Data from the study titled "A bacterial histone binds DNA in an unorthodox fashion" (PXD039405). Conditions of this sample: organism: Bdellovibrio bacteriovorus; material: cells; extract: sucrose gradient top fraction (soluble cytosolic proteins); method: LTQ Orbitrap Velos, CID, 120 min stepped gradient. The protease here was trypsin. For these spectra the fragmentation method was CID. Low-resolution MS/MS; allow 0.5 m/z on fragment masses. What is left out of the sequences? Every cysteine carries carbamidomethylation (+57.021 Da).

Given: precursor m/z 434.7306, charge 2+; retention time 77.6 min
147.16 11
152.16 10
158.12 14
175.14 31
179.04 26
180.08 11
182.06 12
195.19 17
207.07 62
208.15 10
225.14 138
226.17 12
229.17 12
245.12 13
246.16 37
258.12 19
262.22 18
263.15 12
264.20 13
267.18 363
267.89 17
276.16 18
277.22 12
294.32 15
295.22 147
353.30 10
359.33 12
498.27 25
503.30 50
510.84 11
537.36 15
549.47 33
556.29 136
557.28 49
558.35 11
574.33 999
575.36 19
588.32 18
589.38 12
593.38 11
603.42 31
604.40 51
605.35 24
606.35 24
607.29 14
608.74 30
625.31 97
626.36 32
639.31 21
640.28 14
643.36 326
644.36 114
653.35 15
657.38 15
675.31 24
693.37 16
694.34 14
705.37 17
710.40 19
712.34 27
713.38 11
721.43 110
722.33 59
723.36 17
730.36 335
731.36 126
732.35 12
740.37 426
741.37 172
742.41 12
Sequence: FFANLEK, 98%
Modified residues: none | Elemental formula: C42H61N9O11 | Matched intensity: 40% | Backbone bonds with an ion: 4 of 6 | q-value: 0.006 | Protein: Acetyl-CoA hydrolase/transferase family protein (Bd1620, Q6MMK7) | Residues: 321-327 | Organism: Bdellovibrio bacteriovorus | Precursor neutral mass: 867.447 Da
Labelled peaks:
267.18 a2
295.22 b2
503.30 y4
556.29 y5-H2O
574.33 y5
721.43 y6
722.33 b6
723.36 b6 M+1